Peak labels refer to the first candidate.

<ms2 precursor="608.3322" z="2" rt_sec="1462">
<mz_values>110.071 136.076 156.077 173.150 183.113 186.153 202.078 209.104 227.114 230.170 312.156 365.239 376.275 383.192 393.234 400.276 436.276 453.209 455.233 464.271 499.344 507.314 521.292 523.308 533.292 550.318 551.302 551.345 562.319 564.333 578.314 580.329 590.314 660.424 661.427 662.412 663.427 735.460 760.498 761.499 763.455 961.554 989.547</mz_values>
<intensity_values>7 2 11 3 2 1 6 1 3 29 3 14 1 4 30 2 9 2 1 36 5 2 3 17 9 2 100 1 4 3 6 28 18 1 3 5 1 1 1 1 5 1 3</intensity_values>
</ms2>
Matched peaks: 110.071 (imm. H) | 136.076 (imm. Y) | 156.077 (y1) | 209.104 (y2-H2O) | 227.114 (y2) | 230.170 (tag ion) | 400.276 (b2) | 453.209 (y4) | 499.344 (b3) | 662.412 (b4) | 735.460 (a5) | 763.455 (b5) | 961.554 (a7) | 989.547 (b7)
Interpretation: (tmt)-GLVYTPEAH
Certainty: 0.85
Close rivals: none of these, probability 0.15
Modifications: a TMT 6/10/11-plex tag on the N-terminus; Theoretical neutral mass: 1214.6498 Da; Share of listed intensity explained: 20%; Backbone bonds with an ion: 6 of 8; Observed mass: 1214.650 Da; Specificity: one end was not made by the enzyme

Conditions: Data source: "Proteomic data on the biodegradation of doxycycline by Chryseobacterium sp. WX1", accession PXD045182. In terms of species, the sample is from Chryseobacterium sp. P567. Conditions of this sample: strain: WX1; material: cells; time: 24 h; medium: doxycycline degradation medium. The protein sample was treated with trypsin for digestion. Peptides were fragmented with HCD and the spectra were recorded on Orbitrap Exploris 480.